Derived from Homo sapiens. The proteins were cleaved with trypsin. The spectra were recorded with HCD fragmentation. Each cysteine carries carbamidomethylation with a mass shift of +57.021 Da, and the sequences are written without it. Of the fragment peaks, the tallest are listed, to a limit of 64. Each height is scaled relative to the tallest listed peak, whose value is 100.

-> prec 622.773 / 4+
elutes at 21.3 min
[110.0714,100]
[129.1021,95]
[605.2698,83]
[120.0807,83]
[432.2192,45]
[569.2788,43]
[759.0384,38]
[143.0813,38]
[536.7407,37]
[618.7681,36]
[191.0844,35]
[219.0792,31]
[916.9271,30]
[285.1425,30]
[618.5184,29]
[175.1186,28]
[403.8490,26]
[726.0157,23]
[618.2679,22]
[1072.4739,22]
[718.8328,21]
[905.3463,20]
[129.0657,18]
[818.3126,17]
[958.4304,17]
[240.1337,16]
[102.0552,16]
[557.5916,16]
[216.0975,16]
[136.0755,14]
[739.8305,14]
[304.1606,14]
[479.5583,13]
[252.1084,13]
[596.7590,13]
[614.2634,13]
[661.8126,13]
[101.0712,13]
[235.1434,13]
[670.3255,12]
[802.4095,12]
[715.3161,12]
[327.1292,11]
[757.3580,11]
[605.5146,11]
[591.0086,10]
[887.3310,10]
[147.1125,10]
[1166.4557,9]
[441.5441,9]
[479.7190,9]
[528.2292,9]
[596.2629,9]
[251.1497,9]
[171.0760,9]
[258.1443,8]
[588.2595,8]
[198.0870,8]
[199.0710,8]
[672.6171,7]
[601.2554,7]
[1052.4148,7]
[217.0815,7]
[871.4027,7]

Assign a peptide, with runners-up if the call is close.
1) AGSEKDDDSFNLHNSNSTHQER (99%)

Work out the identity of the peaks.
110.0714 -> immonium H, 605.2698 -> y10 2+, 120.0807 -> immonium F, 432.2192 -> y3, 569.2788 -> y4, 536.7407 -> y9 2+, 618.7681 -> precursor-NH3 4+ isotope, 285.1425 -> y4 2+, 618.5184 -> precursor-NH3 4+, 175.1186 -> y1, 403.8490 -> y10 3+, 618.2679 -> precursor-H2O 4+, 1072.4739 -> y9, 718.8328 -> y12 2+, 905.3463 -> b9, 129.0657 -> b2, 818.3126 -> b8, 958.4304 -> y8, 240.1337 -> internal EK-H2O, 102.0552 -> immonium E, 557.5916 -> y14 3+, 216.0975 -> b3, 304.1606 -> y2, 479.5583 -> y12 3+, 252.1084 -> internal HN, 596.7590 -> y10-NH3 2+, 661.8126 -> y11 2+, 101.0712 -> a2, 670.3255 -> y5, 715.3161 -> y18 3+, 327.1292 -> b4-H2O, 757.3580 -> y6, 887.3310 -> b9-H2O, 1166.4557 -> b11, 441.5441 -> y11 3+, 479.7190 -> y8 2+, 528.2292 -> y9-NH3 2+, 596.2629 -> y10-H2O 2+, 251.1497 -> internal LH, 258.1443 -> internal EK, 588.2595 -> b6, 198.0870 -> b3-H2O, 199.0710 -> internal SE-H2O, 672.6171 -> y17 3+, 1052.4148 -> b10, 217.0815 -> internal SE, 871.4027 -> y7

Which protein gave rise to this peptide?
Vasculin (GPBP1, Q86WP2), residues 320 to 341.